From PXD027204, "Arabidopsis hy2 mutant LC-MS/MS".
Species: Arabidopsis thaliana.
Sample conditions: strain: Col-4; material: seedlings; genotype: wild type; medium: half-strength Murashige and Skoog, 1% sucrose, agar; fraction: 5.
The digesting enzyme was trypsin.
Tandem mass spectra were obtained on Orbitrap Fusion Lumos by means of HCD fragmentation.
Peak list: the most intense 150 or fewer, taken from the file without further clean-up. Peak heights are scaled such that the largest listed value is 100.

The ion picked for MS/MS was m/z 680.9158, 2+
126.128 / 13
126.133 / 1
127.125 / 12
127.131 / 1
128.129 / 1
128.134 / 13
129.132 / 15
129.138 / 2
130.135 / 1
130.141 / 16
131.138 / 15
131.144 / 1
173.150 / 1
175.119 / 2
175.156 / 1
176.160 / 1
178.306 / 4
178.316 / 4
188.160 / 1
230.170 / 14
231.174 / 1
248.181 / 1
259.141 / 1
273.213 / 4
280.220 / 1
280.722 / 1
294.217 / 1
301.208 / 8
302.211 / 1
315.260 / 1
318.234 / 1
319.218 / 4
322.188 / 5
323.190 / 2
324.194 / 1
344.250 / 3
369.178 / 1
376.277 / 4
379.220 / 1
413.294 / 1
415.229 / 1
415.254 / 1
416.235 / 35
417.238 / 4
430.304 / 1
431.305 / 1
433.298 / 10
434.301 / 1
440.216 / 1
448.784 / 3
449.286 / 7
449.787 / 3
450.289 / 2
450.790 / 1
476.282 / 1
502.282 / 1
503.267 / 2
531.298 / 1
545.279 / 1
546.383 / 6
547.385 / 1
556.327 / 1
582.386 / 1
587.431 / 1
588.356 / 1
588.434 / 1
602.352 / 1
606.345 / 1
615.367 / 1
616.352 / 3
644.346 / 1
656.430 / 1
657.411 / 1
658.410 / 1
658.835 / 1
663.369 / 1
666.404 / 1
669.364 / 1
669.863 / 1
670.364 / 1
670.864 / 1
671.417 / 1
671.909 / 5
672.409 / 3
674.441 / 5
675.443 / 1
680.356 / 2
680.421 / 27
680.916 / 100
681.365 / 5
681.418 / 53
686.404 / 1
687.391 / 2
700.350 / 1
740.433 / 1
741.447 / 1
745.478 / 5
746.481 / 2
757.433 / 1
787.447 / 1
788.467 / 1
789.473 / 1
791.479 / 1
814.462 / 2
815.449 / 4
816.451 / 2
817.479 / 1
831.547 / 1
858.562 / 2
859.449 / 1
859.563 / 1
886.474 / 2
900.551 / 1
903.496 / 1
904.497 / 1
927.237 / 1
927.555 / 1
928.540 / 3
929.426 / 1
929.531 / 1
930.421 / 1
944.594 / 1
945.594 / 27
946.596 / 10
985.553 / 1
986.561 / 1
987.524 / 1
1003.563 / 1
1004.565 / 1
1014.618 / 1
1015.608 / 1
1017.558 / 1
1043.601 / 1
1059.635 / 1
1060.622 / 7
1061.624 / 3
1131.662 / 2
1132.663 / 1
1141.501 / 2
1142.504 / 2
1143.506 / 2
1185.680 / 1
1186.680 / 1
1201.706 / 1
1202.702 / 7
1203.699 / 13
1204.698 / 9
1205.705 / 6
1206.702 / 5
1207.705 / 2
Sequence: (tmt)-AN(deam)SLAQLGK(tmt)
Conf.: 0.99
PTMs: a TMT 6/10/11-plex tag on the N-terminus, deamidation on N2 and a TMT 6/10/11-plex tag on K9; Chemical formula: C54[13C]8H107N13[15N]2O18; Calculated mass: 1359.8128 Da; Error: +3.1 ppm; Bond coverage: 8 of 8
Matched peaks: 376.28 (y1) | 433.30 (y2) | 546.38 (y3) | 674.44 (y4) | 745.48 (y5) | 858.56 (y6) | 945.59 (y7) | 1060.62 (y8) | 301.21 (b1) | 416.24 (b2) | 503.27 (b3) | 616.35 (b4) | 687.39 (b5) | 815.45 (b6) | 928.54 (b7) | 985.55 (b8) | 656.43 (y4-H2O) | 657.41 (y4-NH3) | 1043.60 (y8-NH3) | 670.36 (b5-NH3) | 273.21 (a1) | 588.36 (a4) | 787.45 (a6) | 671.91 (prec-H2O^2+) | 680.92 (prec^2+) | 230.17 (intact tag) | 126.13 (tag reporter) | 126.13 (tag reporter) | 127.13 (tag reporter) | 127.13 (tag reporter) | 128.13 (tag reporter) | 128.13 (tag reporter) | 129.13 (tag reporter) | 129.14 (tag reporter) | 130.14 (tag reporter) | 130.14 (tag reporter) | 131.14 (tag reporter) | 131.14 (tag reporter) | 231.17 (intact tag isotope) | 302.21 (b1 isotope) | 417.24 (b2 isotope) | 434.30 (y2 isotope) | 547.39 (y3 isotope) | 658.41 (y4-NH3 isotope) | 672.41 (prec-H2O^2+ isotope) | 675.44 (y4 isotope) | 681.42 (prec^2+ isotope) | 746.48 (y5 isotope) | 816.45 (b6 isotope) | 859.56 (y6 isotope) | 946.60 (y7 isotope) | 986.56 (b8 isotope) | 1061.62 (y8 isotope)